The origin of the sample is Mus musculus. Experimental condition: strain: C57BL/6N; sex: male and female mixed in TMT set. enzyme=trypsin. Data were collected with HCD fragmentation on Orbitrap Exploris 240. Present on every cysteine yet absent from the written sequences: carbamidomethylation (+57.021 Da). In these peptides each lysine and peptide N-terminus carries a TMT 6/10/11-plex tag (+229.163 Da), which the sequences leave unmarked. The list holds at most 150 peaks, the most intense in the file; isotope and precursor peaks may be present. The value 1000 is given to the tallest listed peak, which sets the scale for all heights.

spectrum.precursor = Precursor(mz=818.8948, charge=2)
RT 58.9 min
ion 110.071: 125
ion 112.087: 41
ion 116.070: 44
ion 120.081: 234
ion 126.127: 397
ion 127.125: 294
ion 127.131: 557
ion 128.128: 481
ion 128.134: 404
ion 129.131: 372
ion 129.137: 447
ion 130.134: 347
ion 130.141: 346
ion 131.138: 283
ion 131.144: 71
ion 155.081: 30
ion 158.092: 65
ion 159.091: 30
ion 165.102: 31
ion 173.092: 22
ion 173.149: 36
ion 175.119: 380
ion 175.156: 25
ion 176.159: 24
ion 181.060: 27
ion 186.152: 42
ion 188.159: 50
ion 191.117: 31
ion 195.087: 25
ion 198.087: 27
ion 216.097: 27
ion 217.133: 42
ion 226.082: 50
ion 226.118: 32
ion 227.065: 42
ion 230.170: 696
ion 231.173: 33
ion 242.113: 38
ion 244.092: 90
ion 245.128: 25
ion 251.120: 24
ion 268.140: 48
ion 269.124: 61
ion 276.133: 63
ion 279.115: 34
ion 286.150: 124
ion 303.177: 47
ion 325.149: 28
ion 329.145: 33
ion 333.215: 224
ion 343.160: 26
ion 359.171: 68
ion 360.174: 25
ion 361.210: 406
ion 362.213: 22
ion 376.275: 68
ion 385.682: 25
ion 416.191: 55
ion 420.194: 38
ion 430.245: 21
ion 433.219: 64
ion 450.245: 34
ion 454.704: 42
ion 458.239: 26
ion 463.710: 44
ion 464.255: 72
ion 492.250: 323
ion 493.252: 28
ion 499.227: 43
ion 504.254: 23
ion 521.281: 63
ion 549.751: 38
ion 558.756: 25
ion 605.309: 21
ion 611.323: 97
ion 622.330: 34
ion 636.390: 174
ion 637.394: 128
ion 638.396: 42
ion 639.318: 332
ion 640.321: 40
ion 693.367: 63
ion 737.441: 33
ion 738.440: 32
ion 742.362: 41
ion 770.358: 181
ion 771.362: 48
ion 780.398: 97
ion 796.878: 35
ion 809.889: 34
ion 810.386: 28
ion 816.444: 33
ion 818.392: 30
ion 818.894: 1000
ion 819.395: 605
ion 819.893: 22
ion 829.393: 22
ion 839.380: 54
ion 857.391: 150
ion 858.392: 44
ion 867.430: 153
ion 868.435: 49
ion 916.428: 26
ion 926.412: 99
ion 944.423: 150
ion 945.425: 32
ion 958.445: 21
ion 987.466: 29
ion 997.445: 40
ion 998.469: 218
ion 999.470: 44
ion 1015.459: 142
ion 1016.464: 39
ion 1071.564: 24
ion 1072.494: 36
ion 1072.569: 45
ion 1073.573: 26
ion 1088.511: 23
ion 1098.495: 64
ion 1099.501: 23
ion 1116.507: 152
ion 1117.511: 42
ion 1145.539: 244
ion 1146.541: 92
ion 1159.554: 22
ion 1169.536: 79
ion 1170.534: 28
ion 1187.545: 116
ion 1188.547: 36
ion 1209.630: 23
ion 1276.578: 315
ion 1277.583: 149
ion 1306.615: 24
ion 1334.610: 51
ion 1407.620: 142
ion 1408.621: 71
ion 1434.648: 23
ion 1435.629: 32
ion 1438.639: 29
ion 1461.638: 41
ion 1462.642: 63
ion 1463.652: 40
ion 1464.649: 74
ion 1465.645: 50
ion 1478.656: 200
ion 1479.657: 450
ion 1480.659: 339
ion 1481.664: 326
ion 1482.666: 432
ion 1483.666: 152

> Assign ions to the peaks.
112.087 is imm(R-NH3), 120.081 is imm(F), 126.127 is reporter ion, 127.125 is reporter ion, 127.131 is reporter ion, 128.128 is reporter ion, 128.134 is reporter ion, 129.131 is reporter ion, 129.137 is reporter ion, 130.134 is reporter ion, 130.141 is reporter ion, 131.138 is reporter ion, 131.144 is reporter ion, 155.081 is int(AT-H2O), 158.092 is y(1)-NH3, 173.092 is int(AT), 175.119 is y(1), 230.170 is whole tag, 231.173 is whole tag iso1, 251.120 is int(MF-CO), 276.133 is int(FQ), 279.115 is int(MF), 286.150 is y(2)-NH3, 303.177 is y(2), 333.215 is a(1), 361.210 is b(1), 362.213 is b(1) iso1, 433.219 is y(3)-NH3, 450.245 is y(3), 464.255 is a(2), 492.250 is b(2), 493.252 is b(2) iso1, 504.254 is y(4)-NH3, 521.281 is y(4), 605.309 is y(5)-NH3, 611.323 is a(3), 622.330 is y(5), 639.318 is b(3), 640.321 is b(3) iso1, 693.367 is y(6), 742.362 is a(4), 770.358 is b(4), 771.362 is b(4) iso1, 780.398 is y(7), 809.889 is prec-H2O^2+, 810.386 is prec-H2O^2+ iso1, 818.894 is prec^2+, 819.395 is prec^2+ iso1, 819.893 is prec^2+ iso2, 829.393 is a(5), 839.380 is b(5)-H2O, 857.391 is b(5), 858.392 is b(5) iso1, 867.430 is y(8), 868.435 is y(8) iso1, 916.428 is a(6), 926.412 is b(6)-H2O, 944.423 is b(6), 945.425 is b(6) iso1, 987.466 is a(7), 997.445 is b(7)-H2O, 998.469 is y(9), 999.470 is y(9) iso1, 1015.459 is b(7), 1016.464 is b(7) iso1, 1088.511 is a(8), 1098.495 is b(8)-H2O, 1099.501 is b(8)-H2O iso1, 1116.507 is b(8), 1117.511 is b(8) iso1, 1145.539 is y(10), 1146.541 is y(10) iso1, 1159.554 is a(9), 1169.536 is b(9)-H2O, 1170.534 is b(9)-H2O iso1, 1187.545 is b(9), 1188.547 is b(9) iso1, 1276.578 is y(11), 1277.583 is y(11) iso1, 1306.615 is a(10), 1334.610 is b(10)

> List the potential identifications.
MMFMSSATAFQR
Assignment confidence: 99%

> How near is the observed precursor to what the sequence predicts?
That is an error of -1.5 ppm, since the calculated m/z is 818.8960.

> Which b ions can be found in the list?
b1, b2, b3, b4, b5, b6, b7, b8, b9 and b10.